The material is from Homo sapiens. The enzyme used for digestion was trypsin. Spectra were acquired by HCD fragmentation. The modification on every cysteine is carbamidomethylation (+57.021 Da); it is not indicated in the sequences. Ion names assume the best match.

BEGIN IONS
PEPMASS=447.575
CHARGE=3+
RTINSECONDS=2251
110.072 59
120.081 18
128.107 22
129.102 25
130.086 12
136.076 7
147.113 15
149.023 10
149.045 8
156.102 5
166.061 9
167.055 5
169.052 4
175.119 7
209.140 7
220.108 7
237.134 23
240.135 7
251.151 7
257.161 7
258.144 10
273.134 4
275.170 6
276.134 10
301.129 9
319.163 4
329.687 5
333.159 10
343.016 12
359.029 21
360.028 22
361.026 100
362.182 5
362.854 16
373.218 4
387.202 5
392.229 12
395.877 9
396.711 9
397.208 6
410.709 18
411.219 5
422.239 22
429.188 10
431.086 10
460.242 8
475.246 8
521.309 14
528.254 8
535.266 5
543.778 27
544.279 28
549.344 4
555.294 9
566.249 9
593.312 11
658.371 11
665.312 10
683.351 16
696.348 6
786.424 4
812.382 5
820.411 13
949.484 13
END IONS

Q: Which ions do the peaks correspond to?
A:
* 110.072 = imm. H
* 120.081 = imm. F
* 128.107 = a1
* 129.102 = y1-H2O
* 130.086 = y1-NH3
* 136.076 = imm. Y
* 147.113 = y1
* 156.102 = b1
* 209.140 = internal-VH-CO
* 237.134 = internal-VH
* 257.161 = y2-H2O
* 258.144 = y2-NH3
* 273.134 = internal-HY-CO
* 275.170 = y2
* 276.134 = internal-FQ
* 301.129 = internal-HY
* 329.687 = y5(2+)
* 362.854 = y8(3+)
* 392.229 = b3
* 395.877 = y9(3+)
* 410.709 = b6(2+)
* 422.239 = y3
* 429.188 = internal-HYQ
* 460.242 = b7(2+)
* 475.246 = y7(2+)
* 521.309 = y4
* 528.254 = internal-VHYQ
* 535.266 = y8-NH3(2+)
* 543.778 = y8(2+)
* 544.279 = y8(2+) isotope
* 555.294 = b4
* 566.249 = internal-HYQH
* 593.312 = y9(2+)
* 658.371 = y5
* 683.351 = b5
* 786.424 = y6
* 820.411 = b6
* 949.484 = y7

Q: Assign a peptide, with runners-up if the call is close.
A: (+42.01)-LVHYQHVFQK
Confidence: 99%